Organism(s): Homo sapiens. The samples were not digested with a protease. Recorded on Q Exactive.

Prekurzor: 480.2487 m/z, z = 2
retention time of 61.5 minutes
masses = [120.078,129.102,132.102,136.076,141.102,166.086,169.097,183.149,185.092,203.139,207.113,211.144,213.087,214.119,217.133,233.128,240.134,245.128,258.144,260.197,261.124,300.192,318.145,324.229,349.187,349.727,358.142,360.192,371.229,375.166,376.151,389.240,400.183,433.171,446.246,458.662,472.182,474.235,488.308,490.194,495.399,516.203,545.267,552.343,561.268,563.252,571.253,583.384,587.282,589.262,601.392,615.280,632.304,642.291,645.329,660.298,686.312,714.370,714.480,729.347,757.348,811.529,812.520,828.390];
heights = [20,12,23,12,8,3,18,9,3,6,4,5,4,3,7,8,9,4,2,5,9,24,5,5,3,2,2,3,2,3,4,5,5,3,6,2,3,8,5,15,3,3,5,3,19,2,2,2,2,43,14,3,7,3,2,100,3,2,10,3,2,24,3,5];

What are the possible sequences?
DPYGGVAPAL
Est. probability: 0.99
Alternatives: nothing close

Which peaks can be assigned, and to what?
{"y1": 132.10, "y2": 203.14, "y3": 300.19, "y4": 371.23, "b2": 213.09, "b3": 376.15, "b4": 433.17, "b5": 490.19, "b6": 589.26, "b7": 660.30, "b8": 757.35, "b9": 828.39, "b3-H2O": 358.14, "b5-H2O": 472.18, "b6-H2O": 571.25, "b7-H2O": 642.29, "a2": 185.09, "a6": 561.27, "a7": 632.30, "internal-AP-CO": 141.10, "internal-AP": 169.10, "internal-GGV": 214.12, "internal-PY-CO": 233.13, "internal-APA": 240.13, "internal-PY": 261.12, "internal-PYG": 318.15, "internal-PYGG": 375.17, "internal-PYGGV": 474.24, "internal-PYGGVA": 545.27, "immonium Y": 136.08}
Likely co-fragmented peptide: FPLLVEKL, 2+, precursor 479.80. Ions: b2 245.13, y2 260.20, y3 389.24, y4 488.31, y5 601.39, y6 714.48, y7 811.53